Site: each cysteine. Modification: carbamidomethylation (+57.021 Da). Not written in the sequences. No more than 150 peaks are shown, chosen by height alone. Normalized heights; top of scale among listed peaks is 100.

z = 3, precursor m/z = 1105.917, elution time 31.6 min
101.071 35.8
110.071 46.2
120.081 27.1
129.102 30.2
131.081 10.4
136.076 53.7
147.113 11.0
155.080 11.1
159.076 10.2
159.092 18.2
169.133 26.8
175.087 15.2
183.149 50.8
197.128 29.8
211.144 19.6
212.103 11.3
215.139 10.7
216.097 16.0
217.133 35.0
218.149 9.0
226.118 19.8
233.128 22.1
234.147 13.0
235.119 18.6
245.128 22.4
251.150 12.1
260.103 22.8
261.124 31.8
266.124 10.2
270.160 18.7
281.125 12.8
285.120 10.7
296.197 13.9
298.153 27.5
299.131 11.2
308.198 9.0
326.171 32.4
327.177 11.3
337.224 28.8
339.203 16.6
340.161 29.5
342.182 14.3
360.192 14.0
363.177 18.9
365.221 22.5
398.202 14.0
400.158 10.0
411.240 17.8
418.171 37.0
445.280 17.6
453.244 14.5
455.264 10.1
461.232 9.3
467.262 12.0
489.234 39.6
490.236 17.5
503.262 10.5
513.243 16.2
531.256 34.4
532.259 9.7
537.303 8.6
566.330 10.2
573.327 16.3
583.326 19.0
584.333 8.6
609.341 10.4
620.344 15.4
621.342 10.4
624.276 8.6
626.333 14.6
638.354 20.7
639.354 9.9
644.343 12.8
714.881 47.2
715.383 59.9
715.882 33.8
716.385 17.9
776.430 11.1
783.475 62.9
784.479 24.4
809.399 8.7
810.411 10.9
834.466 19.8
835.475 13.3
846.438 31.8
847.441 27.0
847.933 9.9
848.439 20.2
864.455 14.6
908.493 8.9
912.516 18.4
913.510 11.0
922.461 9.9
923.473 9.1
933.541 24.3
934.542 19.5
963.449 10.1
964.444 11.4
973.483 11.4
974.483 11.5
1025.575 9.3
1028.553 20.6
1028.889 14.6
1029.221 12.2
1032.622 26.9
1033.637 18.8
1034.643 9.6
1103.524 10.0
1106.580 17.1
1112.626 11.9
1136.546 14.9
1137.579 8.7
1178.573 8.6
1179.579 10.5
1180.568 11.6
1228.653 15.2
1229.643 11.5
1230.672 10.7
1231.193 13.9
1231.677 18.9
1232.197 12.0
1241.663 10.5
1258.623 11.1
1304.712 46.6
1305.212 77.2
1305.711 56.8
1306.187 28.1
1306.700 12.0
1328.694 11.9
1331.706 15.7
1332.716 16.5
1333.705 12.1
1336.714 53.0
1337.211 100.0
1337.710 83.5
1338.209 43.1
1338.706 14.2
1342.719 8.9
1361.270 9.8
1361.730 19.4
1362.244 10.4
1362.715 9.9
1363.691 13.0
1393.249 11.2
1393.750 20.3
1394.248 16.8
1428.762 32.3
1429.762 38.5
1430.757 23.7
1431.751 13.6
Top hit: SAGW[Oxidation]IIPM[Oxidation]GILRPYLSWTESLEPLQGAVAK
Confidence: 20%
Close rivals: SAGW[Oxidation]IIPMGILRPYLSW[Oxidation]TESLEPLQGAVAK 5%; SAGW[Oxidation]IIP[Oxidation]MGILRPYLSWTESLEPLQGAVAK 5%; SAGW[Oxidation]IIPMGILRP[Oxidation]YLSWTESLEPLQGAVAK 5%; anything else 65%
Same sequence; the site is what is uncertain.
What each peak is for the first candidate: 101.07 is imm Q | 129.10 is y1-H2O | 131.08 is a2 | 136.08 is imm Y | 147.11 is y1 | 159.08 is b2 | 159.09 is imm W | 216.10 is b3 | 218.15 is y2 | 339.20 is int PLQ | 400.16 is b4-H2O | 418.17 is b4 | 445.28 is y5 | 467.26 is int PLQGA | 503.26 is a5 | 513.24 is b5-H2O | 531.26 is b5 | 532.26 is b5 iso1 | 566.33 is int PLQGAV | 573.33 is y6 | 626.33 is b6-H2O | 644.34 is b6 | 783.48 is y8 | 784.48 is y8 iso1 | 912.52 is y9 | 1112.63 is y11 | 1137.58 is b20-NH3^2 | 1241.66 is y12 | 1304.71 is y24-CH4SO^2 | 1305.21 is y24-CH4SO^2 iso1 | 1305.71 is y24-CH4SO^2 iso2 | 1336.71 is y24^2 | 1337.21 is y24^2 iso1 | 1337.71 is y24^2 iso2 | 1338.21 is y24^2 iso3 | 1342.72 is y13 | 1363.69 is b24-NH3^2 | 1393.25 is y25^2 | 1393.75 is y25^2 iso1 | 1394.25 is y25^2 iso2

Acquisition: Digest: trypsin. The mass spectrometer used for acquisition was Orbitrap Exploris 480.